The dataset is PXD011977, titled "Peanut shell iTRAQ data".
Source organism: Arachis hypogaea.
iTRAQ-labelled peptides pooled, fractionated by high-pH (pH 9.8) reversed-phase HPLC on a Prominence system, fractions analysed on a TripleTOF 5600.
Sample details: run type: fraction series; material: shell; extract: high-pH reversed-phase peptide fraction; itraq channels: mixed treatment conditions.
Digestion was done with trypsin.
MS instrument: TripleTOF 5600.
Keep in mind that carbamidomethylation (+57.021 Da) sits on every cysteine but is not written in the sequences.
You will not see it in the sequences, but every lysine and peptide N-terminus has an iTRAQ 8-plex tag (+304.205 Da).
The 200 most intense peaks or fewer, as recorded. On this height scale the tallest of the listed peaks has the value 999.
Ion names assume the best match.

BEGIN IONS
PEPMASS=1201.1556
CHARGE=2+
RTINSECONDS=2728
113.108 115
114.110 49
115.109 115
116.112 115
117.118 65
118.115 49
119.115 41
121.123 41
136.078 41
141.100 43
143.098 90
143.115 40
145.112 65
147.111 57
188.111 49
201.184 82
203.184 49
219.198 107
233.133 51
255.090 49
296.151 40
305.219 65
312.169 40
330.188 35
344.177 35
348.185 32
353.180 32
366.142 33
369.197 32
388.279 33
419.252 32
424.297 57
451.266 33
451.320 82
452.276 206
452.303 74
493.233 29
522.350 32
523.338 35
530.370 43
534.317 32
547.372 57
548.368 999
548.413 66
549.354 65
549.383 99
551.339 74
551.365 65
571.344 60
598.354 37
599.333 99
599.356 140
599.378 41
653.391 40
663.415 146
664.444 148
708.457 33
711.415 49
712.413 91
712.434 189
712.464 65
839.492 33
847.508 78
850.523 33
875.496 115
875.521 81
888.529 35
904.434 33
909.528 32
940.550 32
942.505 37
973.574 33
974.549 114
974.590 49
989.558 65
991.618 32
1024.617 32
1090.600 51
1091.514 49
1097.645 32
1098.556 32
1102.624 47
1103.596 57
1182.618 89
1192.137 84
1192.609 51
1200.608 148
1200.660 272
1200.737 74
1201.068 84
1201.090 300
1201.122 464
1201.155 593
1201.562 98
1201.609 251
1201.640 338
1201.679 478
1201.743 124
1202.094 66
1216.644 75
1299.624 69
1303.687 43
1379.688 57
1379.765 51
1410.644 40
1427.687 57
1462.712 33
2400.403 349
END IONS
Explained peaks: 548.368: y2+, 1201.122: precursor++, 452.276: b1+, 712.434: b3+, 599.356: b2+, 113.108: reporter, 116.112: reporter, 875.496: b4+, 115.109: reporter, 974.549: b5+, 1192.137: precursor-H2O++, 451.320: y1+, 1216.644: b7+, 1299.624: y8+, 117.118: reporter, 571.344: a2+, 1427.687: y9+, 1192.609: precursor-NH3++, 114.110: reporter, 118.115: reporter, 1102.624: b6+, 119.115: reporter, 136.078: imm. Y, 1410.644: y9-NH3+
Possible sequences:
  FFIYVQNYEETDPK [high, 99%]
Elemental formula: C99[13C]14H165N23[15N]2O32; Error: +21.0 ppm; Backbone bonds with an ion: 9 of 13; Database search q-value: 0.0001; Protein: Guanosine nucleotide diphosphate dissociation inhibitor (Ahy_B03g062363, A0A444ZU42); Location: 155-168; Species: Arachis hypogaea; Observed mass: 2400.297 Da; Residues the ladder does not order: Y8-D12